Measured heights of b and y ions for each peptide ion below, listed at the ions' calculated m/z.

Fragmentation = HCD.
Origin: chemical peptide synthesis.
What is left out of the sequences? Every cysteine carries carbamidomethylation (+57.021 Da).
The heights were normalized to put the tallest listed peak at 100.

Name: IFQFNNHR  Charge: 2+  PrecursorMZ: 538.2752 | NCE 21
175.119 10 y1
261.160 43 b2
312.178 9 y2
389.218 31 b3
408.199 86 y6(2+)
426.221 9 y3
481.733 100 y7(2+)
536.287 6 b4
540.264 32 y4
687.332 71 y5
815.391 93 y6
901.432 7 b7
962.459 10 y7

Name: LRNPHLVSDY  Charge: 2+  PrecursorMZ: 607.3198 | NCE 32
182.081 18 y1
270.192 5 b2
297.108 15 y2
309.677 98 b5(2+)
366.219 100 b6(2+)
384.140 9 y3
384.235 11 b3
415.753 35 b7(2+)
459.269 14 b8(2+)
481.288 4 b4
483.209 3 y4
516.783 39 b9(2+)
596.293 1 y5
618.347 79 b5
731.431 28 b6
733.352 2 y6
830.500 15 b7
917.532 2 b8
1032.558 5 b9

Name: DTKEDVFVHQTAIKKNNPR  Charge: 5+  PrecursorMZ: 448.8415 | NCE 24
175.119 3 y1
217.082 2 b2
272.172 5 y2
295.127 3 b5(2+)
378.727 3 y6(2+)
435.269 3 y7(2+)
436.249 46 y11(3+)
469.272 46 y12(3+)
470.788 2 y8(2+)
474.219 3 b4
500.258 5 y4
518.295 100 y13(3+)
551.318 10 y14(3+)
585.341 8 y10(2+)
589.246 29 b5
589.660 2 y15(3+)
628.353 2 y5
653.871 10 y11(2+)
688.315 8 b6

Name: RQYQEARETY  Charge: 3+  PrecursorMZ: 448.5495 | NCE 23
182.081 30 y1
283.129 4 y2
285.167 23 b2
288.648 13 b4(2+)
353.169 6 b5(2+)
448.230 100 b3
448.709 3 y7(2+)
466.738 3 b7(2+)
531.260 15 b8(2+)
568.273 16 y4
576.289 19 b4
581.784 79 b9(2+)
639.310 37 y5
705.331 8 b5
768.352 46 y6
896.411 3 y7

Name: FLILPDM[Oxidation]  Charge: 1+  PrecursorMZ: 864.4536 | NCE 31
166.053 11 y1
261.160 46 b2
281.080 18 y2
374.244 24 b3
378.133 100 y3
491.217 18 y4